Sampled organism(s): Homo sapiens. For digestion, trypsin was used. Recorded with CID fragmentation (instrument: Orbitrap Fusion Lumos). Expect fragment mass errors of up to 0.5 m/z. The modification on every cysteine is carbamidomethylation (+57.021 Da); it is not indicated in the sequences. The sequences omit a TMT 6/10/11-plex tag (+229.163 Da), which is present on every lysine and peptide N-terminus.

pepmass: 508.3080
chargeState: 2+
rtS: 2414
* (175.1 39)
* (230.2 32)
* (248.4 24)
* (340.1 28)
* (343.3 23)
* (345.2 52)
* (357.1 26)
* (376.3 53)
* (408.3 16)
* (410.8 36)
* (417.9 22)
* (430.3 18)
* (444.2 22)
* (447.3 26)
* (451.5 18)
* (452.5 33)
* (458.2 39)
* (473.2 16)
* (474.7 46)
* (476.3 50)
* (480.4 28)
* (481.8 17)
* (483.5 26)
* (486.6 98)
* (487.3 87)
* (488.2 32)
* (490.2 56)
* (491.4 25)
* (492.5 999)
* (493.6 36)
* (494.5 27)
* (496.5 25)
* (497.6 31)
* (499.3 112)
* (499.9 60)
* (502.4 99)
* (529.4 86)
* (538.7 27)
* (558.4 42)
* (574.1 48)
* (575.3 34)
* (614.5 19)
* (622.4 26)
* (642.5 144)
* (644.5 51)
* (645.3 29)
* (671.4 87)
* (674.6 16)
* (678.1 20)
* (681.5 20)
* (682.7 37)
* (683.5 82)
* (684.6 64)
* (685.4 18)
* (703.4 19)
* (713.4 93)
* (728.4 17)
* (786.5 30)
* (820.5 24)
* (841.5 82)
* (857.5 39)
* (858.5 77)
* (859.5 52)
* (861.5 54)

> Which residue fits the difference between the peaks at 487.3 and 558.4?
With a residue mass of 71.0, alanine (A) matches the gap of 71.1.

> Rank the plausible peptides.
DIAIAQR
P(correct): 99%

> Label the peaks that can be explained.
642.5 (b4) | 499.3 (precursor-H2O²⁺) | 713.4 (b5) | 487.3 (y4) | 671.4 (y6) | 529.4 (b3) | 841.5 (b6) | 345.2 (b1) | 558.4 (y5) | 175.1 (y1) | 458.2 (b2) | 488.2 (y4+i) | 430.3 (a2)

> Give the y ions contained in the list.
y1, y4, y5 and y6.

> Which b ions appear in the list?
b1, b2, b3, b4, b5 and b6.

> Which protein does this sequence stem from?
ATPase MORC2 (MORC2, Q9Y6X9), residues 453 to 459.

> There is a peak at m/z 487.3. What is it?
The peak at m/z 487.3 is y4: the last 4 residues (IAQR), charge 1+.